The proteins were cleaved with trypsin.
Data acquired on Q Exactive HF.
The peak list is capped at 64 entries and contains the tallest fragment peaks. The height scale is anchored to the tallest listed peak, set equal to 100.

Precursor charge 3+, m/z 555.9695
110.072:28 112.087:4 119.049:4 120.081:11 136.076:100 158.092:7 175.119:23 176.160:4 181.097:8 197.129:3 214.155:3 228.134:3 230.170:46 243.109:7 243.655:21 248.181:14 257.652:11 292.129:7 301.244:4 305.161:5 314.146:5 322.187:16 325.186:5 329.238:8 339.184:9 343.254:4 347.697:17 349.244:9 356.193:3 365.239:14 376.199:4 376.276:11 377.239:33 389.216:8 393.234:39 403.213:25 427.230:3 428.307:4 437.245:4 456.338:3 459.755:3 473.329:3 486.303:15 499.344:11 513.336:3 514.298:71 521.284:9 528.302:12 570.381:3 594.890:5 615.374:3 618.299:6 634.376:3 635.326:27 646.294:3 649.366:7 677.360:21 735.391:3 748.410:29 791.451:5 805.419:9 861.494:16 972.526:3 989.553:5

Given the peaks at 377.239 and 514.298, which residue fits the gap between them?
A gap of 137.059 fits histidine (H), residue mass 137.059.

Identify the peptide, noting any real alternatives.
[TMT6plex]-FHYQILNQAFR
Est. probability: 0.99
Competing matches: nothing close

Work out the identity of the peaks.
- 175.12: y1 +R
- 322.19: y2 +F
- 521.28: y4 +QA
- 635.33: y5 +N
- 748.41: y6 +L
- 861.49: y7 +I
- 989.55: y8 +Q
- 377.24: b1 +[TMT6plex]-F
- 514.30: b2 +H
- 257.65: b2^2+
- 677.36: b3 +Y
- 339.18: b3^2+
- 805.42: b4 +Q
- 403.21: b4^2+
- 459.76: b5^2+ +I
- 158.09: y1-17
- 305.16: y2-17
- 376.20: y3-17
- 618.30: y5-17
- 972.53: y8-17
- 349.24: a1
- 486.30: a2
- 649.37: a3
- 228.13: internal LN
- 243.11: internal NQ
- 292.13: internal YQ
- 314.15: internal NQA
- 356.19: internal LNQ
- 427.23: internal LNQA
- 110.07: imm. H
- 112.09: imm. R-17
- 120.08: imm. F
- 136.08: imm. Y
- 230.17: cleaved tag

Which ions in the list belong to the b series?
b1, b2, b3, b4 and b5.

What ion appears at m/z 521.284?
Ion y4 is the peak at m/z 521.284: the last 4 residues (QAFR), charge 1+.

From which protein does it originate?
Haloacid dehalogenase-like hydrolase domain-containing protein 2 (HDHD2, F6PRF1), residues 122 to 132 (not unique: other genes encoding it, 1).